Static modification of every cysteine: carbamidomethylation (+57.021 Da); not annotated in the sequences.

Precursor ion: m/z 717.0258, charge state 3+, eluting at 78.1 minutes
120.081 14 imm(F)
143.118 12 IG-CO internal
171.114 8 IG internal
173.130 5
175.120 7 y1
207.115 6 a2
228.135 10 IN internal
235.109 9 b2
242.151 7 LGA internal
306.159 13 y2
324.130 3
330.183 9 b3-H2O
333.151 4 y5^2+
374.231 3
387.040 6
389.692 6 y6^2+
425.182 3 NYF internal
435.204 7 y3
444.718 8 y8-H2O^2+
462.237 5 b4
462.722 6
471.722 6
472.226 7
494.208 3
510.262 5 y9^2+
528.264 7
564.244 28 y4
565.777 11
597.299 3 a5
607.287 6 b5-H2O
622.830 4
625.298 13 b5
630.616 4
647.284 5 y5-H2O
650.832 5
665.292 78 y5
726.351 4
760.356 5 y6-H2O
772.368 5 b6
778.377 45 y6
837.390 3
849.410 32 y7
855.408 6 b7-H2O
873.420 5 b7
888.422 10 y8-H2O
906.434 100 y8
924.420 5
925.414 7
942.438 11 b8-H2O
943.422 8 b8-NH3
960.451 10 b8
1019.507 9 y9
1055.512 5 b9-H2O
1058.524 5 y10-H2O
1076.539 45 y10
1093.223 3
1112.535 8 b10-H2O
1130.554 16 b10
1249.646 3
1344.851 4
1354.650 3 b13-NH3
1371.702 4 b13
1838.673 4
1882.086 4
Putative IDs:
1) FSINYFTSIGLGALTEEMR (99%)
Modifications: none | Precursor error: -0.3 ppm | Matched intensity: 85% | Cleavages seen: 16 of 18 | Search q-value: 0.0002 | Protein: Pre-mRNA-splicing factor cwf22 (cwf22, Q9P6R9) | Protein's organism: Schizosaccharomyces pombe | Order not fixed by the main ion series: F1-S2, I3-N4

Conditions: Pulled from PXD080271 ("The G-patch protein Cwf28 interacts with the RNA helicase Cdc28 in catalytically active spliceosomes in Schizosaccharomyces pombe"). The sample was sourced from Schizosaccharomyces pombe. Sample details: strain: h- cwf28-TAP::KanMX4; genotype: Cwf28 C-terminally TAP-tagged; material: tandem affinity purification eluate from cells; treatment: bait: Cwf28-TAP; medium: YE + 5S, 32 °C; extract: tandem affinity purification, tryptic digest. The protein sample was treated with trypsin for digestion. Spectra were acquired by HCD fragmentation; the instrument was LTQ Orbitrap Elite.